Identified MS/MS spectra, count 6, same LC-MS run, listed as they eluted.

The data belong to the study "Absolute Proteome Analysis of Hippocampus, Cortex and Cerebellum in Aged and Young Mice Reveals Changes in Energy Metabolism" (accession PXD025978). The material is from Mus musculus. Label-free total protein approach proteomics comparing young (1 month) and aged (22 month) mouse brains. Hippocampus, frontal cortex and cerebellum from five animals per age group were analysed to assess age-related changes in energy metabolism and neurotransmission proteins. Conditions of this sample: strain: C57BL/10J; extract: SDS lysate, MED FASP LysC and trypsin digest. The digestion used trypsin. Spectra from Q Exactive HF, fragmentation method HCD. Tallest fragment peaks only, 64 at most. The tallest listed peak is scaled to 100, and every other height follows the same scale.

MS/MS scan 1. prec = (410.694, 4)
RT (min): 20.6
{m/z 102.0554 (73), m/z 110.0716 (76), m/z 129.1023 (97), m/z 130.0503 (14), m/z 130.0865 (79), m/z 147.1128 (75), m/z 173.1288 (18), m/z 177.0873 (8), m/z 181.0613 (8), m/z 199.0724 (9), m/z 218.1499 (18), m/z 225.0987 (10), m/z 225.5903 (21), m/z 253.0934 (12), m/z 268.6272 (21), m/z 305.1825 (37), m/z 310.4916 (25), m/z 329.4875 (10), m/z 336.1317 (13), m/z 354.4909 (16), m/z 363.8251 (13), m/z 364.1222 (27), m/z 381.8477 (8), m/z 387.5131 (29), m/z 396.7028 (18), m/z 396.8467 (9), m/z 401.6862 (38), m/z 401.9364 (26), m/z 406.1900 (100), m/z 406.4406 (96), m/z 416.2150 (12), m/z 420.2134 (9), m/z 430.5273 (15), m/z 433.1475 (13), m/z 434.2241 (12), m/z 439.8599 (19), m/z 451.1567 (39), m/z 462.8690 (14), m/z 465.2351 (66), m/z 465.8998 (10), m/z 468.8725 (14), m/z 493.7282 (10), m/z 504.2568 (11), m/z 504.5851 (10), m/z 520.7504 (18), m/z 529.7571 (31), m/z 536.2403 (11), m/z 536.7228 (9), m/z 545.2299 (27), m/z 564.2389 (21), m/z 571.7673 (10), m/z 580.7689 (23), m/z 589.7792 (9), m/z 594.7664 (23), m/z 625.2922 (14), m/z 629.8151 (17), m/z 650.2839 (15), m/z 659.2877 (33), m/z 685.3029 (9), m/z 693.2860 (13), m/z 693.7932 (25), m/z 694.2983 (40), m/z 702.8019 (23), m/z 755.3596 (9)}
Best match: EDHSLEHRCVESAK
Est. probability: 99%
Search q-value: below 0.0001
Annotated peaks:
{m/z 102.0554 (73) a1, m/z 110.0716 (76) Imm-H, m/z 129.1023 (97) y1-H2O, m/z 130.0503 (14) unknown, m/z 130.0865 (79) y1-NH3, m/z 147.1128 (75) y1, m/z 173.1288 (18) unknown, m/z 177.0873 (8) unknown, m/z 181.0613 (8) unknown, m/z 199.0724 (9) unknown, m/z 218.1499 (18) y2, m/z 225.0987 (10) HS internal, m/z 225.5903 (21) unknown, m/z 253.0934 (12) DH internal, m/z 268.6272 (21) unknown, m/z 305.1825 (37) y3, m/z 310.4916 (25) y8 3+, m/z 329.4875 (10) unknown, m/z 336.1317 (13) unknown, m/z 354.4909 (16) unknown, m/z 363.8251 (13) unknown, m/z 364.1222 (27) b3-H2O, m/z 381.8477 (8) unknown, m/z 387.5131 (29) unknown, m/z 396.7028 (18) y7 2+, m/z 396.8467 (9) unknown, m/z 401.6862 (38) unknown, m/z 401.9364 (26) unknown, m/z 406.1900 (100) prec-H2O 4+, m/z 406.4406 (96) prec-NH3 4+, m/z 416.2150 (12) y4-H2O, m/z 420.2134 (9) y11 3+, m/z 430.5273 (15) unknown, m/z 433.1475 (13) unknown, m/z 434.2241 (12) y4, m/z 439.8599 (19) unknown, m/z 451.1567 (39) b4-H2O, m/z 462.8690 (14) unknown, m/z 465.2351 (66) y8 2+, m/z 465.8998 (10) y12 3+, m/z 468.8725 (14) unknown, m/z 493.7282 (10) b8-H2O 2+, m/z 504.2568 (11) unknown, m/z 504.5851 (10) unknown, m/z 520.7504 (18) y9-H2O 2+, m/z 529.7571 (31) y9 2+, m/z 536.2403 (11) unknown, m/z 536.7228 (9) unknown, m/z 545.2299 (27) b9-H2O 2+, m/z 564.2389 (21) b5-H2O, m/z 571.7673 (10) unknown, m/z 580.7689 (23) unknown, m/z 589.7792 (9) unknown, m/z 594.7664 (23) b10-H2O 2+, m/z 625.2922 (14) unknown, m/z 629.8151 (17) y11 2+, m/z 650.2839 (15) unknown, m/z 659.2877 (33) b11-H2O 2+, m/z 685.3029 (9) unknown, m/z 693.2860 (13) b6-H2O, m/z 693.7932 (25) unknown, m/z 694.2983 (40) unknown, m/z 702.8019 (23) b12-H2O 2+, m/z 755.3596 (9) unknown}

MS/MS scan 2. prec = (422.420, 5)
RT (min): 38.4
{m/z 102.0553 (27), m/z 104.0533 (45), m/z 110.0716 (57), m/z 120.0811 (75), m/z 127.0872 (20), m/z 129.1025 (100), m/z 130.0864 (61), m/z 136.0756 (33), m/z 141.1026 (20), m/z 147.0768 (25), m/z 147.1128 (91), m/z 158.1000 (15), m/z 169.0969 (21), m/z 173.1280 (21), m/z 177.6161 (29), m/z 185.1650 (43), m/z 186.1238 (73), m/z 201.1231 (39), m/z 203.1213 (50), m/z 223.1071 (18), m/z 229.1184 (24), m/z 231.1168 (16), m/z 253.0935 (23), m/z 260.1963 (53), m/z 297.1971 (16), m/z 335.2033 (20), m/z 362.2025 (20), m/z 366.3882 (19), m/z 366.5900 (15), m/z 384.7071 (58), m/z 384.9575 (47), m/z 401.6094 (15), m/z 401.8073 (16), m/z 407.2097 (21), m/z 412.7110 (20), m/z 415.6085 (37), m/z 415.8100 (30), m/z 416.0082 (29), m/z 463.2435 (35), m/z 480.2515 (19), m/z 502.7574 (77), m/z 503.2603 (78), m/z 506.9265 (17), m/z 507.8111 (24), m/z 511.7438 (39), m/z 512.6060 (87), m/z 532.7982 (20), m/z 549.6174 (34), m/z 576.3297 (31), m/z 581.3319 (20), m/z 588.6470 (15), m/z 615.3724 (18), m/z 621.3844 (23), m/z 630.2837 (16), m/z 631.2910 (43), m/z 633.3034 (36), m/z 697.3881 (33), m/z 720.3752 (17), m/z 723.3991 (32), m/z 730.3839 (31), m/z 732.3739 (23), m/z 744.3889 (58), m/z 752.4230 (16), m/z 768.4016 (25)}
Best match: NVMVEPHRHEGVFICRGK
Est. probability: 90%
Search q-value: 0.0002
Annotated peaks:
{m/z 102.0553 (27) Imm-E, m/z 104.0533 (45) Imm-M, m/z 110.0716 (57) Imm-H, m/z 120.0811 (75) Imm-F, m/z 127.0872 (20) unknown, m/z 129.1025 (100) y1-H2O, m/z 130.0864 (61) y1-NH3, m/z 136.0756 (33) unknown, m/z 141.1026 (20) unknown, m/z 147.0768 (25) unknown, m/z 147.1128 (91) y1, m/z 158.1000 (15) unknown, m/z 169.0969 (21) unknown, m/z 173.1280 (21) unknown, m/z 177.6161 (29) unknown, m/z 185.1650 (43) unknown, m/z 186.1238 (73) a2, m/z 201.1231 (39) unknown, m/z 203.1213 (50) unknown, m/z 223.1071 (18) unknown, m/z 229.1184 (24) unknown, m/z 231.1168 (16) unknown, m/z 253.0935 (23) unknown, m/z 260.1963 (53) unknown, m/z 297.1971 (16) unknown, m/z 335.2033 (20) unknown, m/z 362.2025 (20) y6 2+, m/z 366.3882 (19) unknown, m/z 366.5900 (15) unknown, m/z 384.7071 (58) unknown, m/z 384.9575 (47) unknown, m/z 401.6094 (15) unknown, m/z 401.8073 (16) unknown, m/z 407.2097 (21) unknown, m/z 412.7110 (20) unknown, m/z 415.6085 (37) unknown, m/z 415.8100 (30) unknown, m/z 416.0082 (29) unknown, m/z 463.2435 (35) y4, m/z 480.2515 (19) y12 3+, m/z 502.7574 (77) unknown, m/z 503.2603 (78) unknown, m/z 506.9265 (17) unknown, m/z 507.8111 (24) unknown, m/z 511.7438 (39) unknown, m/z 512.6060 (87) y13 3+, m/z 532.7982 (20) unknown, m/z 549.6174 (34) unknown, m/z 576.3297 (31) y5, m/z 581.3319 (20) unknown, m/z 588.6470 (15) y15 3+, m/z 615.3724 (18) unknown, m/z 621.3844 (23) unknown, m/z 630.2837 (16) unknown, m/z 631.2910 (43) unknown, m/z 633.3034 (36) unknown, m/z 697.3881 (33) unknown, m/z 720.3752 (17) unknown, m/z 723.3991 (32) y6, m/z 730.3839 (31) unknown, m/z 732.3739 (23) unknown, m/z 744.3889 (58) unknown, m/z 752.4230 (16) unknown, m/z 768.4016 (25) y13 2+}

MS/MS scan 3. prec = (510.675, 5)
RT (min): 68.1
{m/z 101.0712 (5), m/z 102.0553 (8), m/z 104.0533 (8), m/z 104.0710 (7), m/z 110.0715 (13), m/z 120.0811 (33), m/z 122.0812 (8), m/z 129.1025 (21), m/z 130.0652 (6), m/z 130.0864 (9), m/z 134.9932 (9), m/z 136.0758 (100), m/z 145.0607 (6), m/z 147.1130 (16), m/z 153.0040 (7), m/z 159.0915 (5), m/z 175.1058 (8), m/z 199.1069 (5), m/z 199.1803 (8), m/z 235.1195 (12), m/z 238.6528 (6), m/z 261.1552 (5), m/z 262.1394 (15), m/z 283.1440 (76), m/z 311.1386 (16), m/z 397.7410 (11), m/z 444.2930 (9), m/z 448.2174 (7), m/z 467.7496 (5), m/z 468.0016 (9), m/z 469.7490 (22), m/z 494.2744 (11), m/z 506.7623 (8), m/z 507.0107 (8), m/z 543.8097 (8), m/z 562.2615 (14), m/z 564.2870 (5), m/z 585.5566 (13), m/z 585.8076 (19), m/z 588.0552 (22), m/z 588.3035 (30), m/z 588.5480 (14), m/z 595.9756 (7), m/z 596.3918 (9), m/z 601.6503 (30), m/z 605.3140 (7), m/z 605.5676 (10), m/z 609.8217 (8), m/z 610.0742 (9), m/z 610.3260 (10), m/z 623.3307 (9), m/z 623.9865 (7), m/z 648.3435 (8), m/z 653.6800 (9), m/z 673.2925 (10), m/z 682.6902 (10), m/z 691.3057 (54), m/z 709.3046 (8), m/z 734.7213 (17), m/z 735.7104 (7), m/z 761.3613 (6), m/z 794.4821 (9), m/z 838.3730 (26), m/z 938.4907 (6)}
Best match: IPHGVSGVQDRMSVVWERGVVGGK
Est. probability: 90%
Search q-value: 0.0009
Annotated peaks:
{m/z 101.0712 (5) Imm-Q, m/z 102.0553 (8) Imm-E, m/z 104.0533 (8) Imm-M, m/z 104.0710 (7) unknown, m/z 110.0715 (13) Imm-H, m/z 120.0811 (33) unknown, m/z 122.0812 (8) unknown, m/z 129.1025 (21) y1-H2O, m/z 130.0652 (6) unknown, m/z 130.0864 (9) y1-NH3, m/z 134.9932 (9) unknown, m/z 136.0758 (100) unknown, m/z 145.0607 (6) unknown, m/z 147.1130 (16) y1, m/z 153.0040 (7) unknown, m/z 159.0915 (5) Imm-W, m/z 175.1058 (8) unknown, m/z 199.1069 (5) unknown, m/z 199.1803 (8) unknown, m/z 235.1195 (12) unknown, m/z 238.6528 (6) unknown, m/z 261.1552 (5) y3, m/z 262.1394 (15) unknown, m/z 283.1440 (76) unknown, m/z 311.1386 (16) unknown, m/z 397.7410 (11) unknown, m/z 444.2930 (9) unknown, m/z 448.2174 (7) unknown, m/z 467.7496 (5) unknown, m/z 468.0016 (9) unknown, m/z 469.7490 (22) unknown, m/z 494.2744 (11) y9 2+, m/z 506.7623 (8) unknown, m/z 507.0107 (8) unknown, m/z 543.8097 (8) y10 2+, m/z 562.2615 (14) unknown, m/z 564.2870 (5) unknown, m/z 585.5566 (13) unknown, m/z 585.8076 (19) unknown, m/z 588.0552 (22) unknown, m/z 588.3035 (30) unknown, m/z 588.5480 (14) unknown, m/z 595.9756 (7) unknown, m/z 596.3918 (9) unknown, m/z 601.6503 (30) y16 3+, m/z 605.3140 (7) unknown, m/z 605.5676 (10) unknown, m/z 609.8217 (8) unknown, m/z 610.0742 (9) unknown, m/z 610.3260 (10) unknown, m/z 623.3307 (9) unknown, m/z 623.9865 (7) unknown, m/z 648.3435 (8) b7, m/z 653.6800 (9) y18 3+, m/z 673.2925 (10) unknown, m/z 682.6902 (10) y19 3+, m/z 691.3057 (54) unknown, m/z 709.3046 (8) unknown, m/z 734.7213 (17) y21 3+, m/z 735.7104 (7) unknown, m/z 761.3613 (6) unknown, m/z 794.4821 (9) unknown, m/z 838.3730 (26) unknown, m/z 938.4907 (6) unknown}

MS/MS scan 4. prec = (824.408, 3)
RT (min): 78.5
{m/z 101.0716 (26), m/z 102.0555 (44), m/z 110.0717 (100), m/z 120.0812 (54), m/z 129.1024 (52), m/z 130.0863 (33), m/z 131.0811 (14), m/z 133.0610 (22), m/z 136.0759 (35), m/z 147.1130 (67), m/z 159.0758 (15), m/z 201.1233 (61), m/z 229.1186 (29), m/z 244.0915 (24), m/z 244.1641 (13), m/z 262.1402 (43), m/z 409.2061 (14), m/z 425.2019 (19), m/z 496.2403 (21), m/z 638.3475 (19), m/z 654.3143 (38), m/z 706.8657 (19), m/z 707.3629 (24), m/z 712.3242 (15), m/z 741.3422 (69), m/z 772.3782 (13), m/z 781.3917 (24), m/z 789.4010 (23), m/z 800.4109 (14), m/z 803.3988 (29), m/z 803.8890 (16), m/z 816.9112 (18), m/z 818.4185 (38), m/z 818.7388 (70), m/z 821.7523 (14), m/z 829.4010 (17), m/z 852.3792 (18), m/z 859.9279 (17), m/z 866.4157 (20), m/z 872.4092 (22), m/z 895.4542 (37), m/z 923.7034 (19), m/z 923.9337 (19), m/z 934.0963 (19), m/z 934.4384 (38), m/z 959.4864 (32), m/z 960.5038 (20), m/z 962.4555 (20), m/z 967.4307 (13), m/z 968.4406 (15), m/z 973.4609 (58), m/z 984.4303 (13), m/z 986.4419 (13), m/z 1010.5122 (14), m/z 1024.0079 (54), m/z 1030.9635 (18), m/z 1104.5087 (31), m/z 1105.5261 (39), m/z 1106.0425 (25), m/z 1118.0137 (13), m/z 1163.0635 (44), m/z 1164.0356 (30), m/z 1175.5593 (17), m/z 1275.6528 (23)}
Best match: ERTALFEEISRSGELAQEYDK
Est. probability: 90%
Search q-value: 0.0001
Annotated peaks:
{m/z 101.0716 (26) Imm-Q, m/z 102.0555 (44) a1, m/z 110.0717 (100) unknown, m/z 120.0812 (54) Imm-F, m/z 129.1024 (52) y1-H2O, m/z 130.0863 (33) y1-NH3, m/z 131.0811 (14) unknown, m/z 133.0610 (22) unknown, m/z 136.0759 (35) Imm-Y, m/z 147.1130 (67) y1, m/z 159.0758 (15) unknown, m/z 201.1233 (61) unknown, m/z 229.1186 (29) unknown, m/z 244.0915 (24) unknown, m/z 244.1641 (13) unknown, m/z 262.1402 (43) y2, m/z 409.2061 (14) unknown, m/z 425.2019 (19) y3, m/z 496.2403 (21) unknown, m/z 638.3475 (19) unknown, m/z 654.3143 (38) unknown, m/z 706.8657 (19) unknown, m/z 707.3629 (24) unknown, m/z 712.3242 (15) unknown, m/z 741.3422 (69) unknown, m/z 772.3782 (13) unknown, m/z 781.3917 (24) y20 3+, m/z 789.4010 (23) unknown, m/z 800.4109 (14) unknown, m/z 803.3988 (29) b14 2+, m/z 803.8890 (16) y14-H2O 2+, m/z 816.9112 (18) unknown, m/z 818.4185 (38) unknown, m/z 818.7388 (70) prec-NH3 3+, m/z 821.7523 (14) unknown, m/z 829.4010 (17) unknown, m/z 852.3792 (18) unknown, m/z 859.9279 (17) b15 2+, m/z 866.4157 (20) y7, m/z 872.4092 (22) unknown, m/z 895.4542 (37) b16 2+, m/z 923.7034 (19) unknown, m/z 923.9337 (19) unknown, m/z 934.0963 (19) unknown, m/z 934.4384 (38) unknown, m/z 959.4864 (32) b17 2+, m/z 960.5038 (20) unknown, m/z 962.4555 (20) unknown, m/z 967.4307 (13) unknown, m/z 968.4406 (15) unknown, m/z 973.4609 (58) unknown, m/z 984.4303 (13) unknown, m/z 986.4419 (13) unknown, m/z 1010.5122 (14) unknown, m/z 1024.0079 (54) b18 2+, m/z 1030.9635 (18) unknown, m/z 1104.5087 (31) unknown, m/z 1105.5261 (39) b19 2+, m/z 1106.0425 (25) unknown, m/z 1118.0137 (13) unknown, m/z 1163.0635 (44) b20 2+, m/z 1164.0356 (30) unknown, m/z 1175.5593 (17) unknown, m/z 1275.6528 (23) unknown}
Likely also present: TGTLTQNRMTVAHMWFDNQIHEADTTEDQSGTSFDK (5+, m/z 823.37): 159.0758 [b2] | 409.2061 [y3] | 496.2403 [y4] | 741.3422 [y7] | 984.4303 [y9]

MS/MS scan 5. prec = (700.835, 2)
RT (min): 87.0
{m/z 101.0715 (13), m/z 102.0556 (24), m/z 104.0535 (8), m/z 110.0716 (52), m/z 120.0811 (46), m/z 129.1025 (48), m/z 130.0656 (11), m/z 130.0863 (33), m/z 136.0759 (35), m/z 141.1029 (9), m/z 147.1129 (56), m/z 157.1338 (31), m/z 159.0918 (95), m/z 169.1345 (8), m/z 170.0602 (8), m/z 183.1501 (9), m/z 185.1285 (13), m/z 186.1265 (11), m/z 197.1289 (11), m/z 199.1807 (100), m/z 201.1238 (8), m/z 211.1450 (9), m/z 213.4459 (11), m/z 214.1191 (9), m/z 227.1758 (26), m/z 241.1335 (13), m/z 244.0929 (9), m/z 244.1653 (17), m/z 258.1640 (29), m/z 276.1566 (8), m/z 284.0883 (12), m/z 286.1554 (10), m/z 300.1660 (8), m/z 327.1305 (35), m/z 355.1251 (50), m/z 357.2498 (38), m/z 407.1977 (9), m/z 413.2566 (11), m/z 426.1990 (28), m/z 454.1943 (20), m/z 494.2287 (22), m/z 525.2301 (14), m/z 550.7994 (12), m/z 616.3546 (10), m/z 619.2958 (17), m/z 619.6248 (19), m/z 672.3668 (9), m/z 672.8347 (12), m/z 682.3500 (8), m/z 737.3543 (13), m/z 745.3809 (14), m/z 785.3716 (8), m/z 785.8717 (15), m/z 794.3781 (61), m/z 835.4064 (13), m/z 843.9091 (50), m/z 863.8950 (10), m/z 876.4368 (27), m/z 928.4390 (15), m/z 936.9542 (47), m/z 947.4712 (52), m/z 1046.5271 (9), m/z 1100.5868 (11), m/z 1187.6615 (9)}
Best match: (pyro)-QDGAVAMEMQPLK
Est. probability: 99%
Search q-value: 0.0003
Annotated peaks:
{m/z 101.0715 (13) Imm-Q, m/z 102.0556 (24) Imm-E, m/z 104.0535 (8) Imm-M, m/z 110.0716 (52) unknown, m/z 120.0811 (46) unknown, m/z 129.1025 (48) y1-H2O, m/z 130.0656 (11) unknown, m/z 130.0863 (33) y1-NH3, m/z 136.0759 (35) unknown, m/z 141.1029 (9) unknown, m/z 147.1129 (56) y1, m/z 157.1338 (31) unknown, m/z 159.0918 (95) unknown, m/z 169.1345 (8) unknown, m/z 170.0602 (8) unknown, m/z 183.1501 (9) unknown, m/z 185.1285 (13) unknown, m/z 186.1265 (11) unknown, m/z 197.1289 (11) unknown, m/z 199.1807 (100) unknown, m/z 201.1238 (8) unknown, m/z 211.1450 (9) unknown, m/z 213.4459 (11) unknown, m/z 214.1191 (9) unknown, m/z 227.1758 (26) unknown, m/z 241.1335 (13) unknown, m/z 244.0929 (9) DGA internal, m/z 244.1653 (17) unknown, m/z 258.1640 (29) unknown, m/z 276.1566 (8) unknown, m/z 284.0883 (12) b3, m/z 286.1554 (10) unknown, m/z 300.1660 (8) unknown, m/z 327.1305 (35) a4, m/z 355.1251 (50) b4, m/z 357.2498 (38) y3, m/z 407.1977 (9) unknown, m/z 413.2566 (11) unknown, m/z 426.1990 (28) a5, m/z 454.1943 (20) b5, m/z 494.2287 (22) unknown, m/z 525.2301 (14) b6, m/z 550.7994 (12) unknown, m/z 616.3546 (10) y5, m/z 619.2958 (17) unknown, m/z 619.6248 (19) unknown, m/z 672.3668 (9) unknown, m/z 672.8347 (12) unknown, m/z 682.3500 (8) unknown, m/z 737.3543 (13) unknown, m/z 745.3809 (14) unknown, m/z 785.3716 (8) unknown, m/z 785.8717 (15) unknown, m/z 794.3781 (61) unknown, m/z 835.4064 (13) unknown, m/z 843.9091 (50) unknown, m/z 863.8950 (10) unknown, m/z 876.4368 (27) y7, m/z 928.4390 (15) unknown, m/z 936.9542 (47) unknown, m/z 947.4712 (52) y8, m/z 1046.5271 (9) y9, m/z 1100.5868 (11) unknown, m/z 1187.6615 (9) unknown}

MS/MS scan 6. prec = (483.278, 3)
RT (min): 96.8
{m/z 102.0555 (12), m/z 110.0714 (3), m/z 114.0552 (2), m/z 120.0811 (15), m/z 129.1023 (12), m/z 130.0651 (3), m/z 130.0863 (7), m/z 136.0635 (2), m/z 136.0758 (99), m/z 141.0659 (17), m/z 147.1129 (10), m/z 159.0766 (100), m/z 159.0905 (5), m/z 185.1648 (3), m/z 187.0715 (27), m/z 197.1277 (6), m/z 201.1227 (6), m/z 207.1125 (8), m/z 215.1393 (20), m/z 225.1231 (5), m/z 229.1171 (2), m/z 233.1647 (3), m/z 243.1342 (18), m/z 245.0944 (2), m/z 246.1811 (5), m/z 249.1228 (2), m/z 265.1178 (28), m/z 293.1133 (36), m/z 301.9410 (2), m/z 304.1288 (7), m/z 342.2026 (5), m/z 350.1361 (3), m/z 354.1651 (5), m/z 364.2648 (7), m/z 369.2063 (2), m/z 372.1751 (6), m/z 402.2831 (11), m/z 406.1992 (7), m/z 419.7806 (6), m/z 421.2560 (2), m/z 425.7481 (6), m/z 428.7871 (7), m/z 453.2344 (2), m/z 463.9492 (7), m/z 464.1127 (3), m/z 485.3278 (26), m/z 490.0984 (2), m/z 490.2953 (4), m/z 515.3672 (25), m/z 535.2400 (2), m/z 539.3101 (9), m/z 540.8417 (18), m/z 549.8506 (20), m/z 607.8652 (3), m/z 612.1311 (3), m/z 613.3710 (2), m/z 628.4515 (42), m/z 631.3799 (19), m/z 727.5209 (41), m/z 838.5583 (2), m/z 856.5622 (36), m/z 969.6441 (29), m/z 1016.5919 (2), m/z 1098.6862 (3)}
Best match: DAYELEVLLRVK
Est. probability: 99%
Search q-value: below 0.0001
Annotated peaks:
{m/z 102.0555 (12) Imm-E, m/z 110.0714 (3) unknown, m/z 114.0552 (2) unknown, m/z 120.0811 (15) unknown, m/z 129.1023 (12) y1-H2O, m/z 130.0651 (3) unknown, m/z 130.0863 (7) y1-NH3, m/z 136.0635 (2) unknown, m/z 136.0758 (99) Imm-Y, m/z 141.0659 (17) unknown, m/z 147.1129 (10) y1, m/z 159.0766 (100) a2, m/z 159.0905 (5) unknown, m/z 185.1648 (3) unknown, m/z 187.0715 (27) b2, m/z 197.1277 (6) unknown, m/z 201.1227 (6) EV-CO internal, m/z 207.1125 (8) unknown, m/z 215.1393 (20) EL-CO internal, m/z 225.1231 (5) EL-H2O internal, m/z 229.1171 (2) EV internal, m/z 233.1647 (3) unknown, m/z 243.1342 (18) EL internal, m/z 245.0944 (2) unknown, m/z 246.1811 (5) y2, m/z 249.1228 (2) unknown, m/z 265.1178 (28) YE-CO internal, m/z 293.1133 (36) YE internal, m/z 301.9410 (2) unknown, m/z 304.1288 (7) unknown, m/z 342.2026 (5) LEV internal, m/z 350.1361 (3) b3, m/z 354.1651 (5) ELE-H2O internal, m/z 364.2648 (7) y6 2+, m/z 369.2063 (2) unknown, m/z 372.1751 (6) ELE internal, m/z 402.2831 (11) y3, m/z 406.1992 (7) YEL internal, m/z 419.7806 (6) y7-H2O 2+, m/z 421.2560 (2) y10 3+, m/z 425.7481 (6) unknown, m/z 428.7871 (7) y7 2+, m/z 453.2344 (2) unknown, m/z 463.9492 (7) unknown, m/z 464.1127 (3) unknown, m/z 485.3278 (26) y8 2+, m/z 490.0984 (2) unknown, m/z 490.2953 (4) unknown, m/z 515.3672 (25) y4, m/z 535.2400 (2) YELE internal, m/z 539.3101 (9) unknown, m/z 540.8417 (18) y9-H2O 2+, m/z 549.8506 (20) y9 2+, m/z 607.8652 (3) unknown, m/z 612.1311 (3) unknown, m/z 613.3710 (2) unknown, m/z 628.4515 (42) y5, m/z 631.3799 (19) y10 2+, m/z 727.5209 (41) y6, m/z 838.5583 (2) y7-H2O, m/z 856.5622 (36) y7, m/z 969.6441 (29) y8, m/z 1016.5919 (2) unknown, m/z 1098.6862 (3) y9}